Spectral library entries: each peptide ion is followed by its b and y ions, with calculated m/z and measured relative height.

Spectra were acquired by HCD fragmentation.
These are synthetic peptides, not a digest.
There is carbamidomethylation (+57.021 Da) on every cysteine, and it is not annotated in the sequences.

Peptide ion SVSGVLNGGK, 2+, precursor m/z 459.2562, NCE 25
1) 731.405/9999 y8
2) 187.108/3200 b2
3) 488.283/1300 y5
4) 644.373/1200 y7
5) 274.140/500 b3
6) 261.156/400 y3
7) 366.206/400 y8++
8) 375.199/400 y4
9) 587.351/400 y6
10) 714.378/300 b8
11) 331.161/200 b4
12) 147.113/100 y1
13) 415.740/100 y9++

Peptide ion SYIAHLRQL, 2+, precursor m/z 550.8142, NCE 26
1) 737.442/9999 y6
2) 666.405/6699 y5
3) 251.103/6601 b2
4) 425.767/6401 y7++
5) 850.526/4699 y7
6) 529.346/3899 y4
7) 364.187/3300 b3
8) 369.224/3200 y6++
9) 333.706/2800 y5++
10) 485.267/2500 b8++
11) 416.262/2300 y3
12) 507.298/1100 y8++
13) 572.283/1100 b5
14) 841.468/1100 b7
15) 132.102/900 y1
16) 685.367/900 b6
17) 435.224/800 b4
18) 260.160/400 y2
19) 421.238/400 b7++
20) 969.526/400 b8

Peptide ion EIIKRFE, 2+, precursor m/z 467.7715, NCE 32
1) 692.409/9999 y5
2) 579.325/7402 y4
3) 451.230/2800 y3
4) 346.708/1999 y5++
5) 394.245/1500 b6++
6) 243.134/1400 b2
7) 403.250/1100 y6++
8) 148.060/400 y1
9) 295.129/400 y2
10) 805.493/400 y6
11) 290.166/300 y4++
12) 787.482/200 b6
13) 320.711/100 b5++

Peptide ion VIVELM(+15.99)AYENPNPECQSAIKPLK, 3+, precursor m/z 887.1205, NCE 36
1) 213.160/9999 b2
2) 357.250/6699 y3
3) 1270.682/4799 y11
4) 485.345/2900 y4
5) 1481.778/2300 y13
6) 635.845/2199 y11++
7) 312.228/2099 b3
8) 1044.587/2099 y9
9) 147.113/1999 y1
10) 756.498/1700 y7
11) 441.271/1600 b4
12) 741.393/1400 y13++
13) 260.197/800 y2
14) 598.429/700 y5
15) 669.466/700 y6
16) 772.427/600 b7
17) 798.414/600 y14++
18) 884.556/600 y8
19) 944.467/600 y16++
20) 1384.725/500 y12
21) 1595.821/500 y14

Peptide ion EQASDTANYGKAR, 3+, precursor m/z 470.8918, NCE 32
1) 708.379/9999 y6
2) 431.272/9428 y4
3) 541.765/9428 y10++
4) 440.735/8568 y8++
5) 577.283/7572 y11++
6) 594.336/7572 y5
7) 498.249/6430 y9++
8) 779.416/6430 y7
9) 390.212/3857 y7++
10) 880.464/2715 y8
11) 354.693/2571 y6++
12) 246.156/2428 y2
13) 175.119/2142 y1
14) 258.108/1999 b2
15) 995.490/1714 y9
16) 374.251/1000 y3
17) 297.672/857 y5++
18) 329.146/857 b3
19) 583.260/714 b11++
20) 1082.522/428 y10
21) 216.140/286 y4++
22) 632.252/286 b6

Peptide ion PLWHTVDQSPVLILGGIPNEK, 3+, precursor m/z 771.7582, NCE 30
1) 487.251/9999 y4
2) 714.378/8500 y7
3) 630.822/5698 b11++
4) 827.462/4799 y8
5) 581.288/3401 b10++
6) 687.364/2900 b12++
7) 1064.516/2900 b9
8) 1260.637/1899 b11
9) 532.762/1800 b9++
10) 657.357/1700 y6
11) 940.546/1700 y9
12) 977.484/1200 b8
13) 1373.721/1100 b12
14) 1053.630/900 y10
15) 849.425/800 b7
16) 276.155/500 y2
17) 390.198/500 y3
18) 489.246/500 b8++
19) 600.335/500 y5
20) 734.398/500 b6
21) 743.906/500 b13++
22) 534.282/400 b4
23) 635.330/400 b5
24) 211.144/300 b2
25) 147.113/200 y1
26) 1152.699/200 y11
27) 1249.751/200 y12

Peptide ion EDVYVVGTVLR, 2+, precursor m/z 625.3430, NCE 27
1) 644.409/9999 y6
2) 545.341/7797 y5
3) 743.477/6098 y7
4) 906.541/5600 y8
5) 344.145/3501 b3
6) 245.077/3300 b2
7) 507.209/1899 b4
8) 606.277/1500 b5
9) 488.319/800 y4
10) 1005.609/700 y9
11) 175.119/400 y1
12) 387.271/400 y3
13) 288.203/300 y2
14) 705.345/300 b6
15) 453.774/200 y8++

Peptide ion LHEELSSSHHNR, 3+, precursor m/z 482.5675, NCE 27
1) 598.276/9999 y10++
2) 251.150/5904 b2
3) 426.221/2952 y3
4) 469.234/1639 y8++
5) 533.755/1639 y9++
6) 666.806/1312 y11++
7) 282.143/1148 y4++
8) 412.692/1148 y7++
9) 824.376/1148 y7
10) 289.162/984 y2
11) 380.193/984 b3
12) 563.280/984 y4
13) 650.312/656 y5
14) 737.344/656 y6
15) 213.614/492 y3++
16) 325.660/492 y5++
17) 369.176/492 y6++
18) 509.235/492 b4
19) 175.119/328 y1
20) 622.320/328 b5
21) 937.460/328 y8
22) 709.352/164 b6
23) 883.416/164 b8

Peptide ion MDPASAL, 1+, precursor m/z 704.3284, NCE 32
1) 458.261/9999 y5
2) 344.127/2800 b3
3) 502.197/2500 b5
4) 247.075/2300 b2
5) 415.165/1899 b4
6) 573.234/1899 b6
7) 290.171/1400 y3
8) 361.208/700 y4
9) 132.102/600 y1
10) 203.139/400 y2

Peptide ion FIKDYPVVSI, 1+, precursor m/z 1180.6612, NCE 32
1) 667.345/9999 b5
2) 504.282/8598 b4
3) 514.324/6000 y5
4) 962.535/3999 b8
5) 863.466/3000 b7
6) 920.509/2300 y8
7) 677.387/2199 y6
8) 318.202/1600 y3
9) 1049.567/1600 b9
10) 764.398/1400 b6
11) 261.160/1300 b2
12) 389.255/900 b3
13) 219.134/700 y2

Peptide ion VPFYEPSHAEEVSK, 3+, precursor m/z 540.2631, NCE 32
1) 492.243/9999 y9++
2) 638.296/4642 y11++
3) 711.830/4642 y12++
4) 983.479/4285 y9
5) 234.145/2500 y2
6) 400.201/2142 y7++
7) 662.336/2142 y6
8) 197.128/1964 b2
9) 760.357/1607 y13++
10) 147.113/1429 y1
11) 556.765/1250 y10++
12) 333.213/892 y3
13) 591.298/892 y5
14) 799.394/714 y7
15) 1112.522/714 y10
16) 443.717/536 y8++
17) 462.256/536 y4
18) 643.788/536 b11++
19) 886.427/536 y8
20) 1275.585/536 y11
21) 344.197/357 b3
22) 636.303/179 b5

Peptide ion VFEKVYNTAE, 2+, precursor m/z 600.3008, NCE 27
1) 981.504/9999 b8
2) 148.060/7997 y1
3) 247.144/7099 b2
4) 953.457/7001 y8
5) 219.098/6000 y2
6) 603.350/3999 b5
7) 491.256/3899 b8++
8) 504.282/3200 b4
9) 766.413/2700 b6
10) 880.456/2600 b7
11) 1100.526/2400 y9
12) 1052.541/1999 b9
13) 376.187/1500 b3
14) 824.415/1100 y7
15) 320.145/1000 y3